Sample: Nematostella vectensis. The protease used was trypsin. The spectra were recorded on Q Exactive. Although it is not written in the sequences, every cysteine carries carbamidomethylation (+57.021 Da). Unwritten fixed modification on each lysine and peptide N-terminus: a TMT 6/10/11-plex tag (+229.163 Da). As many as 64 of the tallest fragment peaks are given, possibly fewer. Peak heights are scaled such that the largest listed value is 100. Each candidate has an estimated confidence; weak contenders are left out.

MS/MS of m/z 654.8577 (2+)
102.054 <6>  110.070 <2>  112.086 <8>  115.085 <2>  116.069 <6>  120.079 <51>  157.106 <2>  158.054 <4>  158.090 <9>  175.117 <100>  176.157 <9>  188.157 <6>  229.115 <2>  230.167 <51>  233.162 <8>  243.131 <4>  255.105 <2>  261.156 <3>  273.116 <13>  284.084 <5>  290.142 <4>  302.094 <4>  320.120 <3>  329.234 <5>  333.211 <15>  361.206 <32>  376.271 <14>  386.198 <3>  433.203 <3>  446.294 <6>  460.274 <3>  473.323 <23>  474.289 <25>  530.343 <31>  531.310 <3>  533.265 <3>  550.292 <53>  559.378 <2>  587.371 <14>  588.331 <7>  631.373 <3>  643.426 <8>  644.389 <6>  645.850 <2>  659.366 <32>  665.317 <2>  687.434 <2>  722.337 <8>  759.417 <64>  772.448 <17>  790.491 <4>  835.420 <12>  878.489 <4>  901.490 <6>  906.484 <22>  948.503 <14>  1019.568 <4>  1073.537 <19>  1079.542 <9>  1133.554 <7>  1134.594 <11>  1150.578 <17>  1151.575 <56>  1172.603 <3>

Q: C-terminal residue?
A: R = arginine.

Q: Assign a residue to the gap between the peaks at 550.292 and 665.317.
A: Measured gap 115.025 versus residue mass 115.027: a match to aspartate (D).

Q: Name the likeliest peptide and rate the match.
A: MLLGDFIDR - 0.99

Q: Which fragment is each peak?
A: [(175.117, "y1"), (290.142, "y2"), (550.292, "y4"), (665.317, "y5"), (722.337, "y6"), (835.420, "y7"), (948.503, "y8"), (361.206, "b1"), (474.289, "b2"), (587.371, "b3"), (644.389, "b4"), (759.417, "b5"), (906.484, "b6"), (1019.568, "b7"), (1134.594, "b8"), (157.106, "y1-H2O"), (158.090, "y1-NH3"), (273.116, "y2-NH3"), (386.198, "y3-NH3"), (533.265, "y4-NH3"), (333.211, "a1"), (446.294, "a2"), (559.378, "a3"), (878.489, "a6"), (645.850, "parent-H2O(2+)"), (229.115, "ID internal"), (233.162, "FI-CO internal"), (261.156, "FI internal"), (320.120, "GDF internal"), (433.203, "LGDF internal"), (112.086, "immonium R-NH3"), (120.079, "immonium F"), (230.167, "tag ion")]

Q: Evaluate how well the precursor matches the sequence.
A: The mass error is -7.8 ppm, as the calculated m/z is 654.8628.